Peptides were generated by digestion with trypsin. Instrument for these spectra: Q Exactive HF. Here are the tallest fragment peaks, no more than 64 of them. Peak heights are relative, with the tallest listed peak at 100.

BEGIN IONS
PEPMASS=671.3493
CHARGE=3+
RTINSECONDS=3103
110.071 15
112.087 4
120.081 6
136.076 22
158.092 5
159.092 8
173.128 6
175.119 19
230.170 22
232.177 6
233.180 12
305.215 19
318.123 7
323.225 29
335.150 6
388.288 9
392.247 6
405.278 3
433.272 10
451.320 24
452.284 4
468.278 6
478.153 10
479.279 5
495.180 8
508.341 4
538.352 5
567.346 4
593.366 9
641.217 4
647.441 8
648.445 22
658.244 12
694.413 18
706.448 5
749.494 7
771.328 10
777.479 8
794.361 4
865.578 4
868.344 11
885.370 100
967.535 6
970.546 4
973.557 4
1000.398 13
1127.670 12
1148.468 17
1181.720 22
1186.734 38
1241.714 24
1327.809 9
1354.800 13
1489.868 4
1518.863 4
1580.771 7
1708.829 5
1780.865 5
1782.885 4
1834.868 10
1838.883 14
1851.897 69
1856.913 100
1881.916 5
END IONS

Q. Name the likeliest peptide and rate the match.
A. (tmtpro)-QK(tmtpro)FDNLYC(cam)C(cam)R [near certain]

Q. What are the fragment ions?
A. 112.087: immonium R-NH3; 120.081: immonium F; 136.076: immonium Y; 158.092: y_1-NH3; 175.119: y_1; 305.215: intact tag; 318.123: y_2-NH3; 335.150: y_2; 405.278: a_1; 433.272: b_1; 478.153: y_3-NH3; 495.180: y_3; 641.217: y_4-NH3; 658.244: y_4; 771.328: y_5; 865.578: b_2; 868.344: y_6-NH3; 885.370: y_6; 1000.398: y_7; 1127.670: b_4; 1241.714: b_5; 1354.800: b_6

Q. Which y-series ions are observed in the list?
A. y1, y2, y3, y4, y5, y6 and y7.

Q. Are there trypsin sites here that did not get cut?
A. Yes, 1: after K2.

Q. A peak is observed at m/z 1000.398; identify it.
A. The peak at m/z 1000.398 is the ion y_7, which here means the last 7 residues (DNLYCCR), charge 1+.

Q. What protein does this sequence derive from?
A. S-adenosylhomocysteine hydrolase-like protein 1 (Ahcyl1, B5DFN2), residues 238 to 247 (other genes whose proteins hold it: 1).